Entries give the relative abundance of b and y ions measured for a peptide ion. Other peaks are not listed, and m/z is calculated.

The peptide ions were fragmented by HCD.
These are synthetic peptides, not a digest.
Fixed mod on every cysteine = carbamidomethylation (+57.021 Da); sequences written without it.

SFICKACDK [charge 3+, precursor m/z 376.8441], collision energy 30
147.113	24.6 y1
235.108	17.3 b2
262.140	18.2 y2
311.155	5.6 y5++
391.170	100.0 y6++
422.170	35.0 y3
447.712	36.8 y7++
493.208	85.9 y4
521.246	3.0 y8++
621.302	68.6 y5
781.333	84.7 y6
894.417	3.5 y7

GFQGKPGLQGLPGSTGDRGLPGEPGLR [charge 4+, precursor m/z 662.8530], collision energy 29
175.119	4.1 y1
205.097	10.2 b2
221.642	0.8 y4++
288.203	0.1 y2
333.156	4.5 b3
345.224	0.3 y3
351.205	0.3 y10+++
363.201	4.0 y7++
390.177	2.0 b4
393.219	0.3 b8++
419.743	0.1 y8++
442.277	17.3 y4
457.248	1.1 b9++
485.759	3.4 b10++
518.272	1.5 b5
522.606	34.5 y16+++
526.304	6.6 y10++
542.301	0.5 b11++
560.301	0.4 y17+++
571.320	0.2 y5
583.817	0.2 y11++
585.304	1.0 b18+++
612.328	1.9 y12++
615.325	0.2 b6
628.341	0.7 y6
662.852	5.0 y13++
662.854	5.0 b14++
672.346	0.5 b7
674.357	0.3 b21+++
693.364	0.1 b22+++
706.368	5.0 y14++
711.047	8.6 y22+++
725.394	3.6 y7
734.879	14.1 y15++
736.378	0.5 b23+++
753.745	1.6 y23+++
772.752	7.3 y24+++
783.405	100.0 y16++
785.430	1.9 b8
815.438	4.0 y25+++
838.478	0.2 y8
839.947	1.4 y17++
868.458	8.1 y18++
895.500	1.0 y9
913.489	0.6 b9
932.487	1.9 y19++
970.510	6.8 b10
989.029	0.4 y20++
1017.540	1.1 y21++
1051.601	0.2 y10
1066.066	5.8 y22++
1083.595	3.9 b11

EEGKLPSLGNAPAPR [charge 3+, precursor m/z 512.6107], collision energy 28
136.589	0.5 y2++
175.119	1.7 y1
220.634	25.4 y4++
256.153	3.8 y5++
259.092	2.8 b2
272.172	5.9 y2
343.209	8.0 y3
440.262	100.0 y4
444.209	0.8 b4
490.270	3.2 y10++
511.299	13.3 y5
513.267	7.0 b10++
546.812	1.5 y11++
548.785	1.9 b11++
557.293	2.1 b5
625.342	9.5 y6
639.370	5.6 y13++
682.363	18.0 y7
703.891	0.8 y14++
741.378	2.2 b7
795.447	2.1 y8
854.462	1.7 b8
911.483	2.6 b9
979.532	4.2 y10
1025.526	1.3 b10
1092.616	0.5 y11
1096.563	1.6 b11

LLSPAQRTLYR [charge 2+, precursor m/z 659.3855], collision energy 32
175.119	100.0 y1
227.175	75.1 b2
314.207	21.9 b3
338.182	10.2 y2
418.741	3.9 y6++
451.266	5.6 y3
502.785	52.4 y8++
546.301	53.0 y9++
552.314	20.5 y4
572.330	1.9 b10++
602.844	23.1 y10++
708.415	2.0 y5
766.457	7.1 b7
867.505	3.9 b8
980.589	10.3 b9
1004.564	9.0 y8
1091.596	9.4 y9
1143.652	34.9 b10

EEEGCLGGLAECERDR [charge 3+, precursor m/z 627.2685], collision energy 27
175.119	4.0 y1
223.627	0.2 y3++
259.092	6.7 b2
290.146	0.2 y2
368.164	1.3 y5++
388.135	0.9 b3
432.685	1.4 y6++
446.247	0.6 y3
468.204	5.4 y7++
524.746	2.8 y8++
553.256	14.3 y9++
581.767	100.0 y10++
605.187	0.2 b5
638.309	56.1 y11++
718.324	15.2 y12++
735.320	0.5 y5
746.835	44.4 y13++
811.357	31.7 y14++
875.878	2.3 y15++
1145.478	0.4 b11

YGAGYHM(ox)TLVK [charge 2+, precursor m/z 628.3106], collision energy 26
147.113	57.2 y1
221.092	41.3 b2
246.181	29.3 y2
292.129	19.6 b3
349.151	19.1 b4
359.265	9.1 y3
372.707	6.9 y6++
449.182	3.8 b8++
454.239	7.9 y7++
460.313	10.2 y4
482.750	52.7 y8++
505.724	6.6 b9++
512.214	14.7 b5
518.268	81.5 y9++
546.779	100.0 y10++
607.348	26.8 y5
649.273	18.8 b6
744.407	62.9 y6
796.308	7.1 b7
897.356	9.8 b8
907.471	13.4 y7
964.492	36.8 y8
1010.440	30.7 b9
1035.529	14.9 y9
1092.551	9.1 y10
1109.508	50.4 b10

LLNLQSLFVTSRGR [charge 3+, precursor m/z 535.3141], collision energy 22
175.119	0.2 y1
227.175	16.7 b2
288.664	0.2 y5++
338.198	0.3 y6++
341.218	5.8 b3
411.733	0.8 y7++
454.302	1.9 b4
468.275	0.8 y8++
511.791	7.5 y9++
575.820	17.8 y10++
576.321	10.2 y5
582.361	0.7 b5
632.362	15.7 y11++
689.383	100.0 y12++
745.926	10.6 y13++